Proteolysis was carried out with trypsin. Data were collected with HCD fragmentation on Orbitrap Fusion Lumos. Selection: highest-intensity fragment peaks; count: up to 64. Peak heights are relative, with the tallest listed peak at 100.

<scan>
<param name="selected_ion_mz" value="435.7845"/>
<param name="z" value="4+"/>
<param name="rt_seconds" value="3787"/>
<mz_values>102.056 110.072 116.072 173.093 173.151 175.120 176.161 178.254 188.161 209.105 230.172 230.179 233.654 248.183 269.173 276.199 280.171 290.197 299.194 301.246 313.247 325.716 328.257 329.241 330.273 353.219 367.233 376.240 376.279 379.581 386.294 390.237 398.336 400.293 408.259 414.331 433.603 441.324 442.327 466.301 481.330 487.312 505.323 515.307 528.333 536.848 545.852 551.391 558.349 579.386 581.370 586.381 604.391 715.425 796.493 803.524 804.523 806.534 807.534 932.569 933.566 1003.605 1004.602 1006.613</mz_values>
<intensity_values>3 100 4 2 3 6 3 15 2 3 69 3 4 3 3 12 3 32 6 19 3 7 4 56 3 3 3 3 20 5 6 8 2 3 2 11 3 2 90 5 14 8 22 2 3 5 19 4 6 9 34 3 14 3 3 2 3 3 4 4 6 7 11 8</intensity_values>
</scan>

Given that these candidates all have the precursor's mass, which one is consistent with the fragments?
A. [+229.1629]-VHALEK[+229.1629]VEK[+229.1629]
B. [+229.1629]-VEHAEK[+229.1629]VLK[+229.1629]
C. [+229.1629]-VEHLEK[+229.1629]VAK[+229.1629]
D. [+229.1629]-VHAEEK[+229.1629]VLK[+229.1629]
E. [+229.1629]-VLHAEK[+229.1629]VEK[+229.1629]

E, peptide [+229.1629]-VLHAEK[+229.1629]VEK[+229.1629].

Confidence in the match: 99%
Matched peaks: immonium H = 110.072 | b2 = 442.327 | tag ion = 230.172 | b1 = 329.241 | y6++ = 581.370 | b3++ = 290.197 | y2 = 505.323 | y1 = 376.279 | y5++ = 545.852 | a1 = 301.246 | y4++ = 481.330 | y3 = 604.391 | a2 = 414.331 | b3 = 579.386 | y2-H2O = 487.312 | b5++ = 390.237 | b4++ = 325.716 | int AEK[+229.1629] = 558.349 | b6+++ = 379.581 | y5-H2O++ = 536.848 | a3 = 551.391 | y7+++ = 433.603 | int EK[+229.1629]VE = 715.425 | int HA = 209.105 | y3-H2O = 586.381 | immonium E = 102.056